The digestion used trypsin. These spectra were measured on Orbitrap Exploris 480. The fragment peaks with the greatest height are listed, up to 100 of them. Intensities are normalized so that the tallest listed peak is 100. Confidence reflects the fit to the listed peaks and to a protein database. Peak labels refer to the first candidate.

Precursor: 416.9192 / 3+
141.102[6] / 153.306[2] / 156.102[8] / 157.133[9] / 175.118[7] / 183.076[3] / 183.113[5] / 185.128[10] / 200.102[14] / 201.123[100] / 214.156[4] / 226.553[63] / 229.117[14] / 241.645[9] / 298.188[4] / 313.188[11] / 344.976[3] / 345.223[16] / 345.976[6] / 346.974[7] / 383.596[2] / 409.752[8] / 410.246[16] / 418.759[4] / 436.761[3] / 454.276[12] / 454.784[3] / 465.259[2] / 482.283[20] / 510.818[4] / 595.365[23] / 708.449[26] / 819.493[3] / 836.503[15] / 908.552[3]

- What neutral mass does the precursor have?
  1247.736 Da, calculated as (m/z − 1.00728) × 3.

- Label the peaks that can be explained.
  201.123	a2
708.449	y6
595.365	y5
482.283	y4
410.246	y7-NH3^2+
345.223	y3
836.503	y7
200.102	int. AQ
229.117	b2
454.276	y8^2+
313.188	int. LAQ
185.128	int. LA
157.133	int. LA-CO
241.645	y4^2+
175.118	y1
510.818	y9^2+
298.188	y5^2+
418.759	y7^2+
465.259	y4-NH3

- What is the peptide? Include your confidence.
  DILAQLLHGIR (99%)

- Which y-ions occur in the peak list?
  y1, y3, y4, y5, y6, y7, y8 and y9.